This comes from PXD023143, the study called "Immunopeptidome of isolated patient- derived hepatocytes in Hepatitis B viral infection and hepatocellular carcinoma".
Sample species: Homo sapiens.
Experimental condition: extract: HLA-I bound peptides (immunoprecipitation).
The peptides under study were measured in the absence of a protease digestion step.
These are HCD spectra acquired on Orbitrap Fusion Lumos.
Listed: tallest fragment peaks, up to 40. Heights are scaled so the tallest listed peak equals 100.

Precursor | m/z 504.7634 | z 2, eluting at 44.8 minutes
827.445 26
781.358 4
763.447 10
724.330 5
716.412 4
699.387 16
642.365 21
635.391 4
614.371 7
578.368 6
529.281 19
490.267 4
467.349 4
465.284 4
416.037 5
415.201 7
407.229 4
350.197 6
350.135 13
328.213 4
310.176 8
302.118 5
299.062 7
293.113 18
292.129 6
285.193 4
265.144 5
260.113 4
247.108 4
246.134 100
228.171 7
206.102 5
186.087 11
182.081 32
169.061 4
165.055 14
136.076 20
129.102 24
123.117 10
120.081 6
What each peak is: 182.081: y1 | 827.445: b8 | 642.365: b6 | 136.076: Imm-Y | 529.281: b5 | 293.113: y2-NH3 | 699.387: b7 | 350.135: y3-NH3 | 186.087: internal GQ | 763.447: b8-CH4SO | 415.201: internal GPM[Oxidation]I | 614.371: a6 | 228.171: b2 | 292.129: y2-H2O | 578.368: b6-CH4SO | 350.197: b7^2 | 265.144: b5^2 | 724.330: y6 | 302.118: internal GPM[Oxidation] | 285.193: b3 | 781.358: y7 | 465.284: b5-CH4SO | 635.391: b7-CH4SO
Top hit: KVGPM[Oxidation]IGQY
Assignment confidence: 99%
Calculated monoisotopic mass: 1007.5110 Da
Precursor mass error: +1.2 ppm
Share of listed intensity explained: 55%
Organism: Homo sapiens
Observed mass: 1007.512 Da